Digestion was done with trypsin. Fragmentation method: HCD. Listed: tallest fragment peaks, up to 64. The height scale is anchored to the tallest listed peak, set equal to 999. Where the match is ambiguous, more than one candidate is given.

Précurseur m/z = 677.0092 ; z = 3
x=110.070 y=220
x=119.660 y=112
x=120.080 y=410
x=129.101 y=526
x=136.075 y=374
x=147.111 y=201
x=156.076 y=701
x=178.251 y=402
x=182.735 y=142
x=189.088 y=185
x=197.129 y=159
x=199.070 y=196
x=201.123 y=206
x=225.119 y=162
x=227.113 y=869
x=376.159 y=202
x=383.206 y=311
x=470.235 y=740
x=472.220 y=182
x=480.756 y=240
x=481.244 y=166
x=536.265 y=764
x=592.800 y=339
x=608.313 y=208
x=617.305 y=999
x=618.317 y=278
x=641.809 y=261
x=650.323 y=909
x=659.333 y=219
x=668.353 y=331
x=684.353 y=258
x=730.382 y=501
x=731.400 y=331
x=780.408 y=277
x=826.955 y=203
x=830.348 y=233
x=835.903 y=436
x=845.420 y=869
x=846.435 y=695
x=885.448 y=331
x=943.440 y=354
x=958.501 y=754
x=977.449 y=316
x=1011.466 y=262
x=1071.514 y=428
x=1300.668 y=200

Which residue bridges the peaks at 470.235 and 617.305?
A gap of 147.070 fits phenylalanine (F), residue mass 147.068.

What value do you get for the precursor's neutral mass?
That works out to 2028.006 Da: (m/z − 1.00728) × 3.

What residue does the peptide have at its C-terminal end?
Histidine [H].

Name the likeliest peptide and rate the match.
LKDNHATYQLDLFSGVAH
Confidence in the match: secure, 98%
Other candidates: none found

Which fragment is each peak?
y(1) (156.076), y(2) (227.113), y(4) (383.206), y(5) (470.235), y(6) (617.305), y(7) (730.382), y(8) (845.420), y(9) (958.501), b(5) (608.313), b(7) (780.408), b(9) (1071.514), b(9)^2+ (536.265), b(10)^2+ (592.800), b(11)^2+ (650.323), b(11)-NH3^2+ (641.809), immonium H (110.070), immonium F (120.080), immonium Y (136.075)

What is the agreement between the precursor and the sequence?
The calculated m/z comes out at 677.0094, for an error of -0.4 ppm.